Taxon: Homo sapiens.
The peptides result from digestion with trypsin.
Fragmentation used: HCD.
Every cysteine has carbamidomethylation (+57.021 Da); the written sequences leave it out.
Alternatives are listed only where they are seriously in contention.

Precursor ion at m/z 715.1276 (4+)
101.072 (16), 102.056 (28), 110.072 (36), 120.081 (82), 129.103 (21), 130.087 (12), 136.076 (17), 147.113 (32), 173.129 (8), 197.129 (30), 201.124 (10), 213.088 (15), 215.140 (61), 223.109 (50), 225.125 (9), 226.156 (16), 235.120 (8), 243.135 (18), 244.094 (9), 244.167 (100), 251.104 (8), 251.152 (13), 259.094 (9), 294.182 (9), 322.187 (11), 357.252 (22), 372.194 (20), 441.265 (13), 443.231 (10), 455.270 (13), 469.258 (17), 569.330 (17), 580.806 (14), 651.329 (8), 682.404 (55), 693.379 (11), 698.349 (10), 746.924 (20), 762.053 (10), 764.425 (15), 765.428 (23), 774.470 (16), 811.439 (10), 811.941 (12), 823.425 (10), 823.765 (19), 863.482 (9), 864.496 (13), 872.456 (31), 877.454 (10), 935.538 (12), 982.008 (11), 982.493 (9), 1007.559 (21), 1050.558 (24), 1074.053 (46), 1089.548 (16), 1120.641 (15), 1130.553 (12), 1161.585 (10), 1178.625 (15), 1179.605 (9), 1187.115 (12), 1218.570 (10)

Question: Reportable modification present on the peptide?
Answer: No modifications to list.

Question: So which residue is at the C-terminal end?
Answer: That is lysine (K).

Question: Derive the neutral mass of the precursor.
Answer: A neutral mass of 2856.481 Da follows from (m/z − 1.00728) × 4.

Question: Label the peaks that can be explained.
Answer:
y1 +K: 147.113
y2 +P: 244.167
y3 +I: 357.252
y5 +PD: 569.330
y12²⁺: 682.404
y12³⁺: 455.270
y13²⁺ +E: 746.924
y14²⁺ +E: 811.439
y17²⁺ +PDE: 982.008
y19²⁺ +PS: 1074.053
y20³⁺ +H: 762.053
y22³⁺ +AL: 823.425
y23³⁺ +F: 872.456
b2 +EL: 243.135
y1-H2O: 129.103
y1-NH3: 130.087
y2-H2O: 226.156
b2-H2O: 225.125
b3-H2O: 372.194
b4-H2O: 443.231
b6-H2O: 693.379
b8-H2O: 877.454
b10-H2O: 1089.548
b11-H2O: 1218.570
a1: 102.056
a2: 215.140
int. LS-CO: 173.129
int. VP: 197.129
int. LS: 201.124
int. PD: 213.088
int. HP: 235.120
int. LH: 251.152
int. EE: 259.094
int. ALH: 322.187
int. FALH: 469.258
imm H: 110.072
imm F: 120.081
y14²⁺ iso1: 811.941
y22³⁺ iso1: 823.765

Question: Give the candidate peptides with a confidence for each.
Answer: ELFALHPSPDEEEPIERLSVPDIPK [99%]